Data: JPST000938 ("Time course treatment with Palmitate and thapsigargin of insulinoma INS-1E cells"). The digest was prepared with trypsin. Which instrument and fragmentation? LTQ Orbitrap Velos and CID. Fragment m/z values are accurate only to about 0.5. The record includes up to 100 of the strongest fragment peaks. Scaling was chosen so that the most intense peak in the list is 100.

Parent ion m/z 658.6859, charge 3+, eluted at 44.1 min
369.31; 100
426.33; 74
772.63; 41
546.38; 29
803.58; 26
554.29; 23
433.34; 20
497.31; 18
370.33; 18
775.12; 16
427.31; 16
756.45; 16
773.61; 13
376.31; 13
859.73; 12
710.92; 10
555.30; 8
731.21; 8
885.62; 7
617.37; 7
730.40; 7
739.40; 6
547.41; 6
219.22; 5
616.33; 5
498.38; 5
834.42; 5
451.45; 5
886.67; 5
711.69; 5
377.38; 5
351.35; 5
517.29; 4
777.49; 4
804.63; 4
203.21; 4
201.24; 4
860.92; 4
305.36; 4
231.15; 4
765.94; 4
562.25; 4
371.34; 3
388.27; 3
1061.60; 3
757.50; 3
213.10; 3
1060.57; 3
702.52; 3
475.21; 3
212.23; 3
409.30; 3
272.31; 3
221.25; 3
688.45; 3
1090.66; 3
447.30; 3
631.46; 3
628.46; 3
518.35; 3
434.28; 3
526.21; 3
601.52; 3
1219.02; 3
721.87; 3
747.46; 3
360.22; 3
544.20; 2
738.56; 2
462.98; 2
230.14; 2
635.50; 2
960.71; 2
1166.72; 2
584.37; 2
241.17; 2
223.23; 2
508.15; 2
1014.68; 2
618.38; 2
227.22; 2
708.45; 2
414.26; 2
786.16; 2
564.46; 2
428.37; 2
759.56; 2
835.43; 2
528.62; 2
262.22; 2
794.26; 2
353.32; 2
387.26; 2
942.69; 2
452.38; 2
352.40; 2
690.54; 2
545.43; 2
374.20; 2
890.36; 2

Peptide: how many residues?
Length: 16 residues.

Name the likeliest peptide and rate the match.
[+304.2054]-QILLSTEEDSGAGPPR, probability 99%

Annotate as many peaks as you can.
272.31 [y2], 369.31 [y3], 370.33 [y3 M+1], 409.30 [y4-NH3], 426.33 [y4], 427.31 [y4 M+1], 433.34 [b1], 497.31 [y5], 498.38 [y5 M+1], 546.38 [b2], 547.41 [b2 M+1], 554.29 [y6], 555.30 [y6 M+1], 710.92 [b10 2+], 756.45 [y8], 757.50 [y8 M+1], 772.63 [b4], 773.61 [b4 M+1], 775.12 [b12 2+], 803.58 [b13 2+], 859.73 [b5], 860.92 [b5 M+1], 960.71 [b6]

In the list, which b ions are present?
b1, b2, b4, b5, b6, b10, b12 and b13.

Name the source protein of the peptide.
Rho guanine nucleotide exchange factor 1 (Arhgef1, Q9Z1I6, Rattus norvegicus), residues 834 to 849.